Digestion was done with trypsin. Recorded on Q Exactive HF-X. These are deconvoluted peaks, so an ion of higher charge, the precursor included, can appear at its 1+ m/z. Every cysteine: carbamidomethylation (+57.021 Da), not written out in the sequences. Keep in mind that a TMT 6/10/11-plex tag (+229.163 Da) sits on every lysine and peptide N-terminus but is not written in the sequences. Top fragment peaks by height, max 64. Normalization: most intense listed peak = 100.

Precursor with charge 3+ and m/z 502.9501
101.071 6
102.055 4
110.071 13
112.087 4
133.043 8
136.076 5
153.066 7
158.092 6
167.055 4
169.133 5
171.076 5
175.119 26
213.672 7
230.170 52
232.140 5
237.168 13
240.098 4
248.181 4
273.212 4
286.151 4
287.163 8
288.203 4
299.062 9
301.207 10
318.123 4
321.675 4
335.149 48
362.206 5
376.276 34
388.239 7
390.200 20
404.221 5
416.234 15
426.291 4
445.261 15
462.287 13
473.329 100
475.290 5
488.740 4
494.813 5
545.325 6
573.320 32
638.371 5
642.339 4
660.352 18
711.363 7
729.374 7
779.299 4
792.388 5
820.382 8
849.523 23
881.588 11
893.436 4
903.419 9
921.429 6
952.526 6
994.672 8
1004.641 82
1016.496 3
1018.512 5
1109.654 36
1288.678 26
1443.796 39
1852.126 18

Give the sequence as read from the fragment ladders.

The precursor ion at m/z 502.9501 carries charge 3+, so its neutral mass is 1505.828 Da.

Take a proton (1.007) as the start and read the b series from the N-terminus:
b1 301.207: +300.200 = A with the terminal +229.16
b2 388.239: +87.032 = S
b3 445.261: +57.022 = G
b4 573.320: +128.059 = Q
b5 660.352: +87.032 = S
b6 820.382: +160.030 = C(+57.02)
b7 921.429: +101.047 = T
The last b ion falls 567.40 short of MH+ minus water, which corresponds to a gap, not read here

So far the sequence reads ASGQSCT<567.40>, with masses in place of the unread parts.

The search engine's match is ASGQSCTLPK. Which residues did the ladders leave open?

LPK[+229.1629] weighs 567.395, for the gap of 567.40.
Total: 1505.828 Da calculated, 1505.828 Da from the precursor.

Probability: 99%
What each peak is: 101.071 -> imm. Q, 133.043 -> imm. C(cam), 230.170 -> tag ion, 237.168 -> y2 2+, 273.212 -> a1, 301.207 -> b1, 376.276 -> y1, 388.239 -> b2, 445.261 -> b3, 473.329 -> y2, 545.325 -> a4, 573.320 -> b4, 642.339 -> b5-H2O, 660.352 -> b5, 792.388 -> a6, 820.382 -> b6, 893.436 -> a7, 903.419 -> b7-H2O, 921.429 -> b7, 1016.496 -> b8-H2O